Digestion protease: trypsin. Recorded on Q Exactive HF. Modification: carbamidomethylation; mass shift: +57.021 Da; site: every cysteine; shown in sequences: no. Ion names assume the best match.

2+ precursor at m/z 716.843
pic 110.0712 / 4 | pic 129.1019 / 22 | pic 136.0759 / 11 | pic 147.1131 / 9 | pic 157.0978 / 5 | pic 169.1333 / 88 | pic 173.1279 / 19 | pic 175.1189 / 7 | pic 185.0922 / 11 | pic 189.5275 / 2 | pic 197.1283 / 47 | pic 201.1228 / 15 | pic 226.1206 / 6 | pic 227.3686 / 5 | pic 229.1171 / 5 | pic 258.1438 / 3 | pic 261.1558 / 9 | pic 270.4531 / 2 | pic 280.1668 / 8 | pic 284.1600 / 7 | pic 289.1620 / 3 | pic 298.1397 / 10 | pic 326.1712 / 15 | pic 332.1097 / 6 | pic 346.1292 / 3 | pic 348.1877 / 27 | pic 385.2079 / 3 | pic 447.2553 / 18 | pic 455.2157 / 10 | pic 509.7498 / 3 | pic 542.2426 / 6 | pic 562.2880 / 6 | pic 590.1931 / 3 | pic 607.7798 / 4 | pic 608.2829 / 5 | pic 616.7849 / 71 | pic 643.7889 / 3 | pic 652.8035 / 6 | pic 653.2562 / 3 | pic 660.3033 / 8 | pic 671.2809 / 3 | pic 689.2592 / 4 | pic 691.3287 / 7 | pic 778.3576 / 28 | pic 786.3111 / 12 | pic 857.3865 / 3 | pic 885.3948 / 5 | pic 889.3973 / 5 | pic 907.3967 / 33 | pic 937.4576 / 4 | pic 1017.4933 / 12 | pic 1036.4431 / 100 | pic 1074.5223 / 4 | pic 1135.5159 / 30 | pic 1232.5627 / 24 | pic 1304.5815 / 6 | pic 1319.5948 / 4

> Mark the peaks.
1036.44 is y9, 169.13 is internal PV-28, 616.78 is y11^2, 197.13 is internal PV, 907.40 is y8, 1135.52 is y10, 778.36 is y7, 348.19 is y3, 1232.56 is y11, 129.10 is y1-18, 173.13 is a2, 447.26 is y4, 201.12 is b2, 326.17 is internal PVE, 185.09 is internal SP, 455.22 is internal PVEE, 147.11 is y1, 261.16 is y2, 660.30 is y12^2, 280.17 is b3-18, 691.33 is y6, 284.16 is internal SPV, 542.24 is internal PVEES, 332.11 is internal SED, 562.29 is y5, 157.10 is internal SP-28, 608.28 is y11-18^2+i, 889.40 is y8-18, 229.12 is internal VE, 1319.59 is y12, 607.78 is y11-18^2

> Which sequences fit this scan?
{"ISPVEESEDVSNK": "very strong, 99%"}